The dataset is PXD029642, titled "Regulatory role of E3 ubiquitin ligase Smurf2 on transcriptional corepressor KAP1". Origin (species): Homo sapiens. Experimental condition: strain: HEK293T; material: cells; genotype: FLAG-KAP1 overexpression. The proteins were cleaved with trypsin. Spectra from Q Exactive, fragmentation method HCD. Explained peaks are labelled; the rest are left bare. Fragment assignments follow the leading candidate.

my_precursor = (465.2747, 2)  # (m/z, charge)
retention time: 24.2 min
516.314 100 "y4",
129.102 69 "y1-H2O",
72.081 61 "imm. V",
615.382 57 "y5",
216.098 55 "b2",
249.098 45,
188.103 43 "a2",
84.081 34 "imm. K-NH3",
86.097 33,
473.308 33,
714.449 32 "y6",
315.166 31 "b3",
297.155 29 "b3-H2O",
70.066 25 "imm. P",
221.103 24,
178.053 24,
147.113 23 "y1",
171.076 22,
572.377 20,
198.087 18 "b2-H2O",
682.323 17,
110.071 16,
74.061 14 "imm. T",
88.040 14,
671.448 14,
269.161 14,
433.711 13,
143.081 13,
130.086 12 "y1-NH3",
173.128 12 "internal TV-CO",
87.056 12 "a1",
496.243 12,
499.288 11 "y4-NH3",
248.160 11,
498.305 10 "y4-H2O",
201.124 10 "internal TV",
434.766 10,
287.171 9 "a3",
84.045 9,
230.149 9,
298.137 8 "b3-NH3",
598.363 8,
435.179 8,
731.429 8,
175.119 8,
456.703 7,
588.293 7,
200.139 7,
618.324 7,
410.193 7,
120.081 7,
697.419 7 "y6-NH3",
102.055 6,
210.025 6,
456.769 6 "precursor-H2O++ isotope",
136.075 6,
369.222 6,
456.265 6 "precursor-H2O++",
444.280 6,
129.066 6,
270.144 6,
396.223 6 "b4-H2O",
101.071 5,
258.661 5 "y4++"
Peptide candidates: {"NTVVPTK[Carbamyl]K": "high, 85%"}
Molecular formula: C40H72N12O13 | Mass error: +0.7 ppm | Intensity explained: 60% | Backbone bonds with an ion: 4 of 7 | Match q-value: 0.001 | Measured neutral mass: 928.535 Da